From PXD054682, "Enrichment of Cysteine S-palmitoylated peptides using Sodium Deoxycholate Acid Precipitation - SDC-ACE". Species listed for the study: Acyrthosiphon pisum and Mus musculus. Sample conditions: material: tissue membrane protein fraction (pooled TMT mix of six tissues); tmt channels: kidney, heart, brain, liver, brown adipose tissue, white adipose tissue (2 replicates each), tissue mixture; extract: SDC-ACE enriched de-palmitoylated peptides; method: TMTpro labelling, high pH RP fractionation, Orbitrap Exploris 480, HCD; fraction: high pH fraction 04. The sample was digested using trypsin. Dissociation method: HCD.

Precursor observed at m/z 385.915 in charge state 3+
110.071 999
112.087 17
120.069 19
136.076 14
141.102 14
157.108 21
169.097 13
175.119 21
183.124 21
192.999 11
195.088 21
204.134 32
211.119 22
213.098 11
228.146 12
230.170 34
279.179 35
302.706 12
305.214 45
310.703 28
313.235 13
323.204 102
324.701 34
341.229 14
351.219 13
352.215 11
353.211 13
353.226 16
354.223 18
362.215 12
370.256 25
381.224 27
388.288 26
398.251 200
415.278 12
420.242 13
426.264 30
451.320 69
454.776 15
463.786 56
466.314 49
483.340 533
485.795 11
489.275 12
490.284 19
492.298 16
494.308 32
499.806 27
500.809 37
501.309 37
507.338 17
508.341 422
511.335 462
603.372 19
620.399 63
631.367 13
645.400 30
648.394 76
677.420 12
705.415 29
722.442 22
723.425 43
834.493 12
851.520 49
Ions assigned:
y1 451.320
y2 508.341
y3 645.400
y3 2+ 323.204
b2 228.146
b3 341.229
b4 398.251
b5 511.335
b6 648.394
b6 2+ 324.701
b7 705.415
b7 2+ 353.211
b2-NH3 211.119
b4-NH3 381.224
b5-NH3 494.308
b6-NH3 631.367
a3 313.235
a4 370.256
a5 483.340
a6 620.399
a7 677.420
internal HG 195.088
immonium H 110.071
immonium R-NH3 112.087
whole tag 305.214
Peptide call: RALGLHGK[TMTpro]
Assignment confidence: very high
Monoisotopic mass: 1154.7209 Da | Cleavages seen: 6 of 7 | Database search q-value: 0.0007 | Source protein: ATP-binding cassette sub-family D member 3 (Abcd3, P55096) | Measured neutral mass: 1154.723 Da | Residues the ladder does not order: R1-A2